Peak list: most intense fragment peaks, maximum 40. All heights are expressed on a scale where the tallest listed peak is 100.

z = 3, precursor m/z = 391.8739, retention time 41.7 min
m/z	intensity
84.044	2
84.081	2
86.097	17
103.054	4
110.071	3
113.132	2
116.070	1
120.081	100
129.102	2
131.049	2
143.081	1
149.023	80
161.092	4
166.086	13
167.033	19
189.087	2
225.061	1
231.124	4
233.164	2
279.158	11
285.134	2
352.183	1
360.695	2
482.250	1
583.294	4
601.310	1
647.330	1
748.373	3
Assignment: TSFKHFIFF (confidence 95%)
PTMs: none
Calculated monoisotopic mass: 1172.6019 Da
Precursor error: -1.7 ppm
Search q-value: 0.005
Measured neutral mass: 1172.600 Da
Stretches of unproven order: T1-S2, F3-H5, I7-F8
Assignments: imm K-NH3 = 84.081, imm L/I = 86.097, imm H = 110.071, imm F = 120.081, a2 = 161.092, y1 = 166.086, b2 = 189.087, HF internal = 285.134, b5-H2O = 583.294, b5 = 601.310, b6 = 748.373

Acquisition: Derived from Homo sapiens. Tissue pulverised and lysed; HLA class I complexes immunopurified with W6/32 antibody on Protein G; peptides eluted in 10% acetic acid; offline RP-HPLC into 11 pooled fractions; nano LC-MS/MS on Q Exactive, label-free. Recorded for this sample: material: kidney tumour tissue; clinical group: renal cell carcinoma; extract: HLA class I immunopeptides (W6/32 immunoprecipitation); fraction: 9. No protease was used to prepare these peptides. These spectra were measured on Q Exactive HF.